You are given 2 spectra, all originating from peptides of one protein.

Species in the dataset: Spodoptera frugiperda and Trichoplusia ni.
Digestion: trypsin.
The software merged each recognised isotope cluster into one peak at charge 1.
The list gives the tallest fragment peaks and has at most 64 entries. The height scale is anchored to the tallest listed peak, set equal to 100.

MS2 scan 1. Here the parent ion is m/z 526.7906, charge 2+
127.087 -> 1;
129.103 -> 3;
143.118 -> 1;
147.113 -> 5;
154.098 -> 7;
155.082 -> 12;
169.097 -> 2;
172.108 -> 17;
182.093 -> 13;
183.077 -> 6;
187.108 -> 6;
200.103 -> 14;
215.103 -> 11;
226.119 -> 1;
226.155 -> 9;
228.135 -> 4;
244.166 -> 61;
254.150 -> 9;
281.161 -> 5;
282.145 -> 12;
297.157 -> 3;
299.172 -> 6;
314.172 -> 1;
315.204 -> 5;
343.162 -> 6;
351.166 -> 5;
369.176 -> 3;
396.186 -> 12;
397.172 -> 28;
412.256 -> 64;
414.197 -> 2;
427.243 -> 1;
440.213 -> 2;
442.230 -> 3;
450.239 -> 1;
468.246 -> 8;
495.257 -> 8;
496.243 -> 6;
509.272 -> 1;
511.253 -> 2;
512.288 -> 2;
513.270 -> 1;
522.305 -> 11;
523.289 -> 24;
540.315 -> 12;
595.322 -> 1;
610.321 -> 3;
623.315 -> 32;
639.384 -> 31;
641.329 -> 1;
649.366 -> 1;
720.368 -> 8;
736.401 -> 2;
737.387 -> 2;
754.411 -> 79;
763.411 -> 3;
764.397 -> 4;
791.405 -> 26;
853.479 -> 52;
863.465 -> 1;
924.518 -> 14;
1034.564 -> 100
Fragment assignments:
129.103  y1-18
147.113  y1
169.097  internal-PA
172.108  a2
182.093  b2-18
183.077  b2-17
187.108  internal-VD-28
200.103  b2
215.103  internal-VD
226.119  internal-QP
226.155  y2-18
228.135  internal-VQ
244.166  y2
281.161  b3-18
282.145  b3-17
297.157  internal-QPA
299.172  b3
314.172  internal-VDV
315.204  y3
343.162  internal-DVQ
396.186  b4-18
397.172  b4-17
412.256  y4
414.197  b4
427.243  y8^2
440.213  internal-DVQP
442.230  internal-VDVQ
495.257  b5-18
496.243  b5-17
513.270  b5
523.289  y5-17
540.315  y5
623.315  b6-18
639.384  y6
641.329  b6
720.368  b7-18
736.401  y7-18
737.387  y7-17
754.411  y7
791.405  b8-18
853.479  y8
924.518  y9
Putative peptide: QAVDVQPAPK (high)

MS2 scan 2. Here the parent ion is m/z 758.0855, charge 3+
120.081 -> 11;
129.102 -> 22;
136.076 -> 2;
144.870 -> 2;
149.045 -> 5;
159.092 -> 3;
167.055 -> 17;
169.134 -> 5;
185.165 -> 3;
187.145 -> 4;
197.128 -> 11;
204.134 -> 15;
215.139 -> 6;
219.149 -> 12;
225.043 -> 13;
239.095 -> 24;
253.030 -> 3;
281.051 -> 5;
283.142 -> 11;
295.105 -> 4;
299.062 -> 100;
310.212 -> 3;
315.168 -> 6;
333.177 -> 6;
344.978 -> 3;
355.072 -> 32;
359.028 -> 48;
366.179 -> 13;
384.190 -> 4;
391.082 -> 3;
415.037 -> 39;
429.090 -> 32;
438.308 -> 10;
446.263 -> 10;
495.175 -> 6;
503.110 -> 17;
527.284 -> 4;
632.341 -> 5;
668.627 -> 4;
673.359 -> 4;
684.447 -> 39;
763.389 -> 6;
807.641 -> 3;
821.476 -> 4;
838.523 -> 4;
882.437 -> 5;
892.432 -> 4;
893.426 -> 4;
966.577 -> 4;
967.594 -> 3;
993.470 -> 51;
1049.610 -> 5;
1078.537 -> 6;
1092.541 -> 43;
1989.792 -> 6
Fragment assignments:
120.081  immonium F
129.102  y1-18
159.092  immonium W
204.134  y2
219.149  a2
283.142  internal-PGQ
310.212  internal-PVL
315.168  y3-18
333.177  y3
384.190  internal-PGQT
438.308  internal-KPVL
446.263  y4
632.341  y5
684.447  b6
763.389  y6
838.523  b8
892.432  y7
966.577  b9
993.470  y8
1049.610  b10-18
1092.541  y9
Putative peptide: FVKPVLPGQTLVTEMWLEGK (high)

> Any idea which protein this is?
Peroxisomal multifunctional enzyme type 2 (LOC113504311, A0A7E5WQC5, Trichoplusia ni).

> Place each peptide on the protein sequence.
QAVDVQPAPK (460-469), FVKPVLPGQTLVTEMWLEGK (546-565).

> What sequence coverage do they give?
30 out of 721 residues (4%).